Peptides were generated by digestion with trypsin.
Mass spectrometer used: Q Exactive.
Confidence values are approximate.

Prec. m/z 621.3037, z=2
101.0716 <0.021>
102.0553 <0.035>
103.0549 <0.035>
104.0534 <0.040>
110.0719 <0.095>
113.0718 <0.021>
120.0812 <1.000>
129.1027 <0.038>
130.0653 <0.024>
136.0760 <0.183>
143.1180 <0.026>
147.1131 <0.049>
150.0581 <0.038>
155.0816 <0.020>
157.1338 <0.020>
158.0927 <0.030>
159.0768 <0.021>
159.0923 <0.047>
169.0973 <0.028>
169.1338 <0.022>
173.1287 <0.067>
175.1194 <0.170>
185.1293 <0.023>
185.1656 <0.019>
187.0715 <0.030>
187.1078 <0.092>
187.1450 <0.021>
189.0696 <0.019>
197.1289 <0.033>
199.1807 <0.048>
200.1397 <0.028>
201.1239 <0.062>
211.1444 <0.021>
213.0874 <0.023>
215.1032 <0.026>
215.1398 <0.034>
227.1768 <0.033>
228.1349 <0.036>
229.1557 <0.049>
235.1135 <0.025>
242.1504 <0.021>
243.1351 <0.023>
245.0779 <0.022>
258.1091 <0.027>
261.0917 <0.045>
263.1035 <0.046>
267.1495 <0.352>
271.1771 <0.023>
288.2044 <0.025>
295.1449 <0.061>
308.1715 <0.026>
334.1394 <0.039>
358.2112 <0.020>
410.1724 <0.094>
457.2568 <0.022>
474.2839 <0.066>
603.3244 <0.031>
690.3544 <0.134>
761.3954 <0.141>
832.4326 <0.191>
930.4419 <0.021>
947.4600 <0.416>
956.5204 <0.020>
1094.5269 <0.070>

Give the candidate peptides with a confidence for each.
FFDAASEWLR
Conf.: 0.99
Runners-up: none

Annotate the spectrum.
imm E 102.0553
imm F 120.0812
y1-NH3 158.0927
int(AS) 159.0768
imm W 159.0923
y1 175.1194
int(DA) 187.0715
int(DAA) 258.1091
int(FD) 263.1035
a2 267.1495
y2-NH3 271.1771
y2 288.2044
b2 295.1449
int(FDA) 334.1394
b3 410.1724
y3-NH3 457.2568
y3 474.2839
y4 603.3244
y5 690.3544
y6 761.3954
y7 832.4326
y8-NH3 930.4419
y8 947.4600
y9 1094.5269

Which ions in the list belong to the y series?
y1, y2, y3, y4, y5, y6, y7, y8 and y9.

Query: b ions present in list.
b2 and b3.